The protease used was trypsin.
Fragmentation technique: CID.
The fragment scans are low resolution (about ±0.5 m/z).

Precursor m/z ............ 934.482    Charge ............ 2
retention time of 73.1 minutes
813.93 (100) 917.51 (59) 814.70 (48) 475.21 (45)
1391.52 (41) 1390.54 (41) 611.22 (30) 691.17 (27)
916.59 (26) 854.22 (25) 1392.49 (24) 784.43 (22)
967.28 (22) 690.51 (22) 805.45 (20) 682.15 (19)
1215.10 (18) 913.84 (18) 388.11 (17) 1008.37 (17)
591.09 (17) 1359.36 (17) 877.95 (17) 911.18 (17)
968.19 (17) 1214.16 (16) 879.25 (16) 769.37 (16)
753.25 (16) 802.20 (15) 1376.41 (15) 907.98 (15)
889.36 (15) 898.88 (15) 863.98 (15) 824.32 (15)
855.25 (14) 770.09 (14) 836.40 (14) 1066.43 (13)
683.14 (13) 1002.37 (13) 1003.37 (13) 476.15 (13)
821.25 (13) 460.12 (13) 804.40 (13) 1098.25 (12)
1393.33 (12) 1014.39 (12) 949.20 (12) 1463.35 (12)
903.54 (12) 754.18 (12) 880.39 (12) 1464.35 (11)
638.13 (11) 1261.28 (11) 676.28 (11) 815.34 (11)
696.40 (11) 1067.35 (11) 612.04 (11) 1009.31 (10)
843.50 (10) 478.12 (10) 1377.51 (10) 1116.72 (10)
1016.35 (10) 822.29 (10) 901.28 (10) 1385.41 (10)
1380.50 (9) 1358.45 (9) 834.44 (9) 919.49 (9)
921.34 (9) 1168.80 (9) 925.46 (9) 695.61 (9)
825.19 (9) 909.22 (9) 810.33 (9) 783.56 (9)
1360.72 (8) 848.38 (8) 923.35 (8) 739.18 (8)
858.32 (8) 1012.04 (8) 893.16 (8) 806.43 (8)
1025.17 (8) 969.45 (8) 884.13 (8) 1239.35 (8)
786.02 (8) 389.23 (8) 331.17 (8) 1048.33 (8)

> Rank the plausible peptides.
AATSFPQVVLTAASFDSR
Probability: 99%

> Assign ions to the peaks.
ion	m/z
b4	331.17
b5-H2O	460.12
y9-H2O++	475.21
b5	478.12
y5	611.22
y5 isotope	612.04
y6	682.15
y7	753.25
y14++	769.37
b8	802.20
y8	854.22
y8 isotope	855.25
y17++	898.88
b9	901.28
precursor-H2O++	925.46
y9	967.28
y9 isotope	968.19
b10	1014.39
y10-H2O	1048.33
y10	1066.43
y10 isotope	1067.35
b13-H2O	1239.35
y13	1390.54
y13 isotope	1391.52

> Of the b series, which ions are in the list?
b4, b5, b8, b9 and b10.

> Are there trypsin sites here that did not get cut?
No missed sites.